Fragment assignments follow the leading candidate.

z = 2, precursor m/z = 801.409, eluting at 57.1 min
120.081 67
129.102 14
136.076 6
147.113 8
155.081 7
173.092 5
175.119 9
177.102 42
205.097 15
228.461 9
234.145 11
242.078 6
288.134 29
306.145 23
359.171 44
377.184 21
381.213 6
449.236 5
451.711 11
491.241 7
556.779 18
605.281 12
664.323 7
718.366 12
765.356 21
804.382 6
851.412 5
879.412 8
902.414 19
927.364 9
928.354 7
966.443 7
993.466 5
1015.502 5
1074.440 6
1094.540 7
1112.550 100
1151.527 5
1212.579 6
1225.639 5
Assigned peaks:
y_1	147.113
y_2	234.145
y_4	449.236
y_7	765.356
y_8	902.414
y_8^2+	451.711
y_9	1015.502
y_10	1112.550
y_10^2+	556.779
y_11	1225.639
b_2	205.097
b_3	306.145
b_4	377.184
y_1-H2O	129.102
y_10-H2O	1094.540
b_3-H2O	288.134
b_4-H2O	359.171
a_2	177.102
internal TA-H2O	155.081
internal TA	173.092
internal PLHGQM	664.323
immonium F	120.081
Candidates, best first:
- GFTAIPLHGQMSQSK: very strong
Modified residues: none
Formula: C70H112N20O21S
Monoisotopic mass: 1600.8032 Da
Explained intensity: 79%
Bond coverage: 10 of 14
Protein match: Probable ATP-dependent RNA helicase DDX47 (DDX47, Q9H0S4)
Protein positions: 287-301
Protein's organism: Homo sapiens
Neutral mass: 1600.803 Da
Peptide ends: one end was not made by the enzyme
Stretches of unproven order: G1-F2, G9-M11, S12-Q13

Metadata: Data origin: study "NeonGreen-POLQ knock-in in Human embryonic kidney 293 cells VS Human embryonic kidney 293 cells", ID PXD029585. Derived from Homo sapiens. Sample conditions: strain: HEK-293T; material: nuclear extract; extract: mNeonGreen-Trap immunoprecipitation. The peptides result from digestion with trypsin. Acquisition: HCD on Orbitrap Exploris 480.